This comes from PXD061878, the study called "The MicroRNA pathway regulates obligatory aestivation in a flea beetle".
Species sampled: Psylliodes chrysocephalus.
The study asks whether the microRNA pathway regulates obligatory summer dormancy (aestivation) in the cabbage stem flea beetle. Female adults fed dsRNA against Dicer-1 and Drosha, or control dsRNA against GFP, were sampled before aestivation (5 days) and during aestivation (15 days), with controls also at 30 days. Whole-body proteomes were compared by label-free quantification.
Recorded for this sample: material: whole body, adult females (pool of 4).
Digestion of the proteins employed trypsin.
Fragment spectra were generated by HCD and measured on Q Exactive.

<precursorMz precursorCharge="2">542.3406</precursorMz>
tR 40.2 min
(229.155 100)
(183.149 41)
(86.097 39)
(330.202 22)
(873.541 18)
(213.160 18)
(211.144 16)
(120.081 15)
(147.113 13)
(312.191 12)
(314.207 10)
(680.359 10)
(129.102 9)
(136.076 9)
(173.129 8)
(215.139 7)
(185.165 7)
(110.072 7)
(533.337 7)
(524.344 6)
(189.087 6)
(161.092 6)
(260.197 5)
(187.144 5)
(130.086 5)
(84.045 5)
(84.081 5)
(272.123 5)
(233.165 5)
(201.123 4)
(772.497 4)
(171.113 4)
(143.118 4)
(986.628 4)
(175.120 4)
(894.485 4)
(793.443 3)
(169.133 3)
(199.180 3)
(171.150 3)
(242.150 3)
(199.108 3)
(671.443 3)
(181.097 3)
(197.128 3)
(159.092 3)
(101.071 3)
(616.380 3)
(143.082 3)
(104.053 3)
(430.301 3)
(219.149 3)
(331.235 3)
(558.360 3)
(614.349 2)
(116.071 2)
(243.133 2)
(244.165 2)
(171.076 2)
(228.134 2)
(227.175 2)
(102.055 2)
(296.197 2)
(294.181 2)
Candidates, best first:
- PLTTLQVAIK | very high, 99%
Mods: none
Elemental formula: C50H90N12O14
Mass error: -3.0 ppm
Share of listed intensity explained: 40%
Bond coverage: 9 of 9
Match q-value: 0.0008
Protein: AP complex subunit beta (PSYICH_LOCUS10008, A0A9P0D5F0)
Taxon: Psylliodes chrysocephalus
Termini: one end was not made by the enzyme
Stretches of unproven order: none
What each peak is: 147.113 (y(1)+) | 260.197 (y(2)+) | 331.235 (y(3)+) | 430.301 (y(4)+) | 558.360 (y(5)+) | 671.443 (y(6)+) | 772.497 (y(7)+) | 873.541 (y(8)+) | 986.628 (y(9)+) | 211.144 (b(2)+) | 312.191 (b(3)+) | 129.102 (y(1)-H2O+) | 130.086 (y(1)-NH3+) | 314.207 (y(3)-NH3+) | 294.181 (b(3)-H2O+) | 183.149 (a(2)+) | 533.337 (prec-H2O++) | 84.045 (immonium Q-NH3) | 84.081 (immonium K-NH3) | 86.097 (immonium L/I) | 101.071 (immonium Q)